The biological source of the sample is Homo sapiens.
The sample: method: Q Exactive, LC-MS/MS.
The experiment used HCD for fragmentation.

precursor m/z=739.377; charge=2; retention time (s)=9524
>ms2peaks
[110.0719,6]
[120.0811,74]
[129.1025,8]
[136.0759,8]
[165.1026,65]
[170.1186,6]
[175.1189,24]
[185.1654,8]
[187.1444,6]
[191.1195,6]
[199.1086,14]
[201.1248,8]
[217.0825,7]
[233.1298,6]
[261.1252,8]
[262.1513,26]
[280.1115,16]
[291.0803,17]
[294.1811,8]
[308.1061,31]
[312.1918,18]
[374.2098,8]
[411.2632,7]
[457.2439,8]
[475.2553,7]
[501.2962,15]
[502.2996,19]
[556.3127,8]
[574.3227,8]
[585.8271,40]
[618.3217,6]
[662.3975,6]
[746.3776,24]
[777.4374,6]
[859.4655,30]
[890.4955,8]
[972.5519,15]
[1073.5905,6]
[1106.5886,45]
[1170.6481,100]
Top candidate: FC(+57.02)PTILQQLDSR - 99%
Chemical formula: C64H104N18O20S
Calculated monoisotopic mass: 1476.7395 Da
Intensity explained: 59%
Protein match: Metal cation symporter ZIP14 (SLC39A14, Q15043)
Location: 117-128
Organism: Homo sapiens
Measured neutral mass: 1476.739 Da
Fragment assignments: 175.1189 y1, 262.1513 y2, 618.3217 y5, 746.3776 y6, 859.4655 y7, 972.5519 y8, 1073.5905 y9, 1170.6481 y10, 585.8271 y10++, 308.1061 b2, 280.1115 a2, 199.1086 int. PT, 294.1811 int. PTI-H2O, 312.1918 int. PTI, 120.0811 immonium F